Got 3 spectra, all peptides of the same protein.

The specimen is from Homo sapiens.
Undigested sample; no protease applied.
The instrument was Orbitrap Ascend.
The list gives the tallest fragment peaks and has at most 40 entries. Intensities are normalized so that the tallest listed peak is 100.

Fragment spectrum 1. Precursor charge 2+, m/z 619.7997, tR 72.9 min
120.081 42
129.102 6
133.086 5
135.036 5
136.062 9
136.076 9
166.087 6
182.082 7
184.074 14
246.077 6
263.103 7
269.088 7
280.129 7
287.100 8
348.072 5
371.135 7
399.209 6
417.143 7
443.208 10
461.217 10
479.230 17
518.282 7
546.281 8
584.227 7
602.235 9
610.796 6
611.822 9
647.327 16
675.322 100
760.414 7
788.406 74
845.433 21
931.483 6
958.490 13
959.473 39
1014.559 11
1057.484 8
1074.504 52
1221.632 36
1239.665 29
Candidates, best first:
#1 RQNFEIGNNF (prob. 0.99)
Fragment assignments:
F immonium 120.08
y1 166.09
y2-NH3 263.10
y2 280.13
b3 399.21
a4 518.28
b4 546.28
precursor-H2O 2+ 610.80
a5 647.33
b5 675.32
a6 760.41
b6 788.41
b7 845.43
a8 931.48
b8 959.47

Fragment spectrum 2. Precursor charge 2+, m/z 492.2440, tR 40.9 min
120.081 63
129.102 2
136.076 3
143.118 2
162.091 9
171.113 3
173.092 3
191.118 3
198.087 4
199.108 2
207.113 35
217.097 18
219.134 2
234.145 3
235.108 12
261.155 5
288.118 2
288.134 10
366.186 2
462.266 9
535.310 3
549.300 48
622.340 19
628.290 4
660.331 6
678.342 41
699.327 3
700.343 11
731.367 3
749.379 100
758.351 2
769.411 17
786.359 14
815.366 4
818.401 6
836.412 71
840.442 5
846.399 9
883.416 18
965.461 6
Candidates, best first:
#1 FSAESSRSL (prob. 0.99)
Fragment assignments:
F immonium 120.08
a2 207.11
b2-H2O 217.10
y2 219.13
b2 235.11
int SAE 288.12
b3-H2O 288.13
y7-H2O 2+ 366.19
y4 462.27
y5 549.30
y6-H2O 660.33
y6 678.34
y7-H2O 731.37
y7 749.38
y8-H2O 818.40
y8 836.41

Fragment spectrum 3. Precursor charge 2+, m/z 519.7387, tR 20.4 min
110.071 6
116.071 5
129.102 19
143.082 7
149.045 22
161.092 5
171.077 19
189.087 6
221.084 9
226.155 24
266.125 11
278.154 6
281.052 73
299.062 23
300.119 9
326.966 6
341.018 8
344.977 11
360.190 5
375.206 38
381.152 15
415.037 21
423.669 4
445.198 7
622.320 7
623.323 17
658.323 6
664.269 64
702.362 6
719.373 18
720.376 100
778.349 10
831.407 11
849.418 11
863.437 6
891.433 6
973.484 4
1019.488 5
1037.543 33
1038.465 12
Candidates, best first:
#1 HQDPADPKM (prob. 0.99)
Fragment assignments:
H immonium 110.07
b2 266.13
y2 278.15
y3 375.21
b3 381.15
y6 658.32
b6 664.27
precursor 1038.47

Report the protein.
Dedicator of cytokinesis protein 7 (DOCK7, Q96N67).